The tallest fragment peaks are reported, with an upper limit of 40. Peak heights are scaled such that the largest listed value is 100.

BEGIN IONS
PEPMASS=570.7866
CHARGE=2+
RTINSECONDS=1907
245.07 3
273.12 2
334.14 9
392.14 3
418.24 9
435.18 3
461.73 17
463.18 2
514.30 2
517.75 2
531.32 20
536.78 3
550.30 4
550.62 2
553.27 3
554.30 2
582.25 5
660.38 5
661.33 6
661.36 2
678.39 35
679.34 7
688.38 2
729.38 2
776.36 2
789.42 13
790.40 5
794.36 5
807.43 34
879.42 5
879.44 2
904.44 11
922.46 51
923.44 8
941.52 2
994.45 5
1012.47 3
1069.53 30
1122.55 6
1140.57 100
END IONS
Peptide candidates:
* AFDEFLRDK, 99%
Modifications: none
Formula: C52H77N13O16
Calculated mass: 1139.5611 Da
Explained intensity: 82%
Observed mass: 1139.559 Da
Stretches of unproven order: none
Fragment annotation: 1140.57: parent | 922.46: y7 | 678.39: y5 | 807.43: y6 | 1069.53: y8 | 531.32: y4 | 461.73: y7++ | 789.42: y6-H2O | 904.44: y7-H2O | 334.14: b3 | 418.24: y3 | 994.45: b8 | 660.38: y5-H2O | 435.18: a4 | 392.14: int FDE | 245.07: int DE | 463.18: b4 | 879.44: b7 | 514.30: y4-NH3

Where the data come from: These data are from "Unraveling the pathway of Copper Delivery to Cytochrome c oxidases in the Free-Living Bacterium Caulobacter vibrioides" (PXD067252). Sample: Caulobacter vibrioides NA1000. Recorded for this sample: strain: NA1000; material: whole cells. Protease used: trypsin. Analysis was carried out on timsTOF Pro.